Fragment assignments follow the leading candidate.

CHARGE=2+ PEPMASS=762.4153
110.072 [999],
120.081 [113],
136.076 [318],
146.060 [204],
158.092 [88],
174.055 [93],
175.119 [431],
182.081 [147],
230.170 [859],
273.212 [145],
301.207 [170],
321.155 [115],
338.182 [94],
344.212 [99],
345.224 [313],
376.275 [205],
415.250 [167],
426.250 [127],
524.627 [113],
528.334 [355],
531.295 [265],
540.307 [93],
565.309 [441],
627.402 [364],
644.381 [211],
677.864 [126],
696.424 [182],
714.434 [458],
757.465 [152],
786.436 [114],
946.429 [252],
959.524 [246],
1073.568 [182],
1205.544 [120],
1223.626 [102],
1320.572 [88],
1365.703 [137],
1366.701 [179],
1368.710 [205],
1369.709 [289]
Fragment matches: 175.119 is y1 | 338.182 is y2 | 565.309 is y4 | 1223.626 is y10 | 301.207 is b1 | 531.295 is b3 | 644.381 is b4 | 757.465 is b5 | 959.524 is b7 | 1073.568 is b8 | 158.092 is y1-NH3 | 321.155 is y2-NH3 | 273.212 is a1 | 136.076 is immonium Y | 230.170 is whole tag
Putative peptide: (tmt)-ATEILSDNIYR (very high, 99%)
PTMs: a TMT 6/10/11-plex tag on the N-terminus | Elemental formula: C64[13C]4H111N16[15N]O22 | Theoretical neutral mass: 1522.8194 Da | Mass error: -2.2 ppm | Cleavages seen: 8 of 10 | Order not fixed by the main ion series: T2-E3, S6-D7

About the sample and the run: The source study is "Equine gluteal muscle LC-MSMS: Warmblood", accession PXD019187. The biological material was derived from Equus caballus. Sample details: strain: Warmblood; material: gluteus medius muscle; mixed groups: myofibrillar myopathy and control horses in one TMT10 set; extract: RIPA buffer protein extract, tryptic peptides. Cleavage enzyme: trypsin. Measurements were performed with Q Exactive HF as the instrument.